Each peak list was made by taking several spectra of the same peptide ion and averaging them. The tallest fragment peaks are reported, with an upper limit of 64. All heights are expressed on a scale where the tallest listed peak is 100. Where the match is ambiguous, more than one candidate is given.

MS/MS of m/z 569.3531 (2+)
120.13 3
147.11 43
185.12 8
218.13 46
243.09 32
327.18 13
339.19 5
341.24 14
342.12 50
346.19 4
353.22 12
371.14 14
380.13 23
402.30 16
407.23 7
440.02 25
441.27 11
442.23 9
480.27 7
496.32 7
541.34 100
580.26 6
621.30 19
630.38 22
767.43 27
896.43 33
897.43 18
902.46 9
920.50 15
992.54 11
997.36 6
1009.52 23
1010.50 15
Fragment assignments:
| m/z | ion |
|---|---|
| 147.11 | y1 |
| 218.13 | y2 |
| 353.22 | b3-H2O |
| 371.14 | b3 |
| 480.27 | a4 |
| 621.30 | b5 |
| 630.38 | y6 |
| 767.43 | y7 |
| 896.43 | y8 |
| 897.43 | y8 iso1 |
| 902.46 | b8-H2O |
| 920.50 | b8 |
| 992.54 | y9-NH3 |
| 1009.52 | y9 |
| 1010.50 | y9 iso1 |
Interpretation: KLEHLLSVAK (99%)
PTMs: none
Molecular formula: C52H92N14O14
Calculated monoisotopic mass: 1136.6917 Da
Share of listed intensity explained: 48%
Backbone bonds with an ion: 7 of 9
Order taken from the database: L6-V8

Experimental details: Sample from Zea mays. Note that fragmentation was by HCD. Fragment m/z values are accurate only to about 0.5.